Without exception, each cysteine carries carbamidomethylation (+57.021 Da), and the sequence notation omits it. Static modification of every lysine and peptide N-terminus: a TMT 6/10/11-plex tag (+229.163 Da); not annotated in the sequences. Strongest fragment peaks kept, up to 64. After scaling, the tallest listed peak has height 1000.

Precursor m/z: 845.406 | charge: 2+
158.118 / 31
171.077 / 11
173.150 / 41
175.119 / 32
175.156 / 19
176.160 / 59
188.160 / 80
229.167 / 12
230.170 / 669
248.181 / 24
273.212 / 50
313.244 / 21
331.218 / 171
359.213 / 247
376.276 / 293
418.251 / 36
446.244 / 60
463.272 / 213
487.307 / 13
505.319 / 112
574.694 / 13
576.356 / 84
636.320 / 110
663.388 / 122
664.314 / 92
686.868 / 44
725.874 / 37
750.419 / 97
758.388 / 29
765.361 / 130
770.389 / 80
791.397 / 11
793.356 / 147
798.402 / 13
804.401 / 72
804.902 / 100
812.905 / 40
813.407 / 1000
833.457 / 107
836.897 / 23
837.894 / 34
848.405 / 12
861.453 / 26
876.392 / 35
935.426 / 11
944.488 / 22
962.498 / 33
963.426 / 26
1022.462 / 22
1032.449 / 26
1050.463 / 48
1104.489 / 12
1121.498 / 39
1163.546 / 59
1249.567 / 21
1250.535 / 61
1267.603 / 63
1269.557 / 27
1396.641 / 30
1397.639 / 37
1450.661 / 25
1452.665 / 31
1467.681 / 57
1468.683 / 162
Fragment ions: 813.41: p-CH4SO²⁺; 230.17: intact tag; 376.28: y(1); 359.21: b(1); 331.22: a(1); 793.36: b(4); 765.36: a(4); 663.39: y(4); 505.32: y(2); 636.32: a(3); 833.46: y(6)-CH4SO; 750.42: y(5); 664.31: b(3); 576.36: y(3); 1267.60: y(9)-CH4SO; 1250.54: b(9)-CH4SO; 446.24: b(2); 1050.46: b(7)-CH4SO; 1121.50: b(8)-CH4SO; 418.25: a(2); 876.39: b(5)-CH4SO; 962.50: y(7)-CH4SO; 963.43: b(6)-CH4SO; 836.90: p-NH3²⁺; 487.31: y(2)-H2O
Best hit: ESW[Dioxidation]EM[Oxidation]SSAEK
Assignment confidence: high
Modifications: dioxidation on W3 and oxidation on M5 | Chemical formula: C65[13C]8H114N14[15N]2O27S | Theoretical neutral mass: 1688.7969 Da | Explained intensity: 70% | Protein's organism: Mus musculus

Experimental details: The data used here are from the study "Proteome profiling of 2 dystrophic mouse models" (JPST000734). organism=Mus musculus. Experimental condition: strain: C57BL/6 background; material: tibialis anterior muscle; health: mixed: healthy and Duchenne muscular dystrophy models; time: 16 weeks of age; multiplexed genotypes: wild type, mdx, mdx52 (3 mice each); fraction: IEF fraction 32. The protease here was trypsin. How were the spectra acquired? On Q Exactive, using HCD.